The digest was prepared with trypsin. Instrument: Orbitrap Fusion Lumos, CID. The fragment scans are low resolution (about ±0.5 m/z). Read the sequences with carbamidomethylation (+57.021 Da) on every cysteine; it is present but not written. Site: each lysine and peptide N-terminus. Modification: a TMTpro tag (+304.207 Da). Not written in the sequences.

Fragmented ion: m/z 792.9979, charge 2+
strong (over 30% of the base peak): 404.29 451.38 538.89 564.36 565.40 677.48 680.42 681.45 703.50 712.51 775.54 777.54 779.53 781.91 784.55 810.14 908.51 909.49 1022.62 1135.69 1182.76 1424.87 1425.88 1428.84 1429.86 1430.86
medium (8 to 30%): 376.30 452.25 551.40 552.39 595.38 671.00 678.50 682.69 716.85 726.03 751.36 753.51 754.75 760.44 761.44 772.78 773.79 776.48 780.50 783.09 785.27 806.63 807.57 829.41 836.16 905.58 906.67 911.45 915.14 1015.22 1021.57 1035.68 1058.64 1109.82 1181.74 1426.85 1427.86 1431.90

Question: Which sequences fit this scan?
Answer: VFEVELLK
How sure: 98%

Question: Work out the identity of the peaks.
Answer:
* 451.38 = y1
* 564.36 = y2
* 677.48 = y3
* 806.63 = y4
* 905.58 = y5
* 1181.74 = y7
* 404.29 = b1
* 551.40 = b2
* 680.42 = b3
* 779.53 = b4
* 908.51 = b5
* 1021.57 = b6
* 376.30 = a1
* 452.25 = y1+i

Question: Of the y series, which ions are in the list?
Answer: y1, y2, y3, y4, y5 and y7.

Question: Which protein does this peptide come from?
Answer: peptidylprolyl isomerase (Fkbp2, D3ZZR9), residues 188 to 195.

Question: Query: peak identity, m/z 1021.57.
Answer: Assignment for m/z 1021.57: b6, i.e. the first 6 residues (VFEVEL), charge 1+.

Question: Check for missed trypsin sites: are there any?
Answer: None.